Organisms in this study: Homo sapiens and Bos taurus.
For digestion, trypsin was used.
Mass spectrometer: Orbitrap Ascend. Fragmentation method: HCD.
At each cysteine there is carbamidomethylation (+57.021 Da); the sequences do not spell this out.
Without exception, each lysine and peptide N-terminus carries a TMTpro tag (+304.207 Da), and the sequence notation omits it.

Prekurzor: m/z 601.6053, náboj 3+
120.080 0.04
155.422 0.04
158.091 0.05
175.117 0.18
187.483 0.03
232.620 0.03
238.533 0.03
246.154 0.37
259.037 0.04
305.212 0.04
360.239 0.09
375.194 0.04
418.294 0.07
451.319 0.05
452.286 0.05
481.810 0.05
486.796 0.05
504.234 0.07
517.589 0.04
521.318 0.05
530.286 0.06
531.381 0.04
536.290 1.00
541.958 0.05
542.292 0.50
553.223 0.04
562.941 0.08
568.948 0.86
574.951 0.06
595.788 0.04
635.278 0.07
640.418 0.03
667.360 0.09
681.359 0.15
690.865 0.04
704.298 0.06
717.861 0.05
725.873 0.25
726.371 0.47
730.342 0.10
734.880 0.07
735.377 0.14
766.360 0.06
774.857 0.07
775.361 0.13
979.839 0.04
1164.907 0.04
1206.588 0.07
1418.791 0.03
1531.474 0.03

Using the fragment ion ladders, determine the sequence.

The 3+ precursor ion, m/z 601.6053, has neutral mass 1801.794 Da.

y ladder from the C-terminus, baseline water + proton = 19.018:
y1 175.117: +156.099 = R
y2 246.154: +71.037 = A
y3 375.194: +129.040 = E
y4 504.234: +129.040 = E
y5 635.278: +131.044 = M
From: last y ion; to: whole peptide (MH+); difference: 1167.52 = a stretch of undetermined residues

b ions: N-terminus first, starting mass one proton (1.007):
b1 418.294: +417.287 = L/I with the terminal +304.21
b2 531.381: +113.087 = L/I

From b 531.381, y 635.278 and the neutral mass: 637.15 = a stretch of undetermined residues

What the steps support is LL[637.15 Da]MEEAR; they leave the rest open. L is written for L/I.

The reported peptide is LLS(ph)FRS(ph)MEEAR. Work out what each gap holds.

Gap 637.15 -> S(ph)FRS(ph) (637.166)
The whole peptide comes to 1801.816 Da, against 1801.794 measured.

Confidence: near certain
Peak assignments:
m/z 175.117: y(1) +R
m/z 246.154: y(2) +A
m/z 375.194: y(3) +E
m/z 504.234: y(4) +E
m/z 635.278: y(5) +M
m/z 553.223: y(8)^2 +FRS(ph)
m/z 418.294: b(1) +L
m/z 531.381: b(2) +L
m/z 158.091: y(1)-NH3
m/z 704.298: y(6)-H3PO4
m/z 452.286: b(5)-H3PO4^2
m/z 730.342: b(9)-H3PO4^2
m/z 568.948: precursor-H3PO4^3
m/z 120.080: Imm-F
m/z 305.212: cleaved tag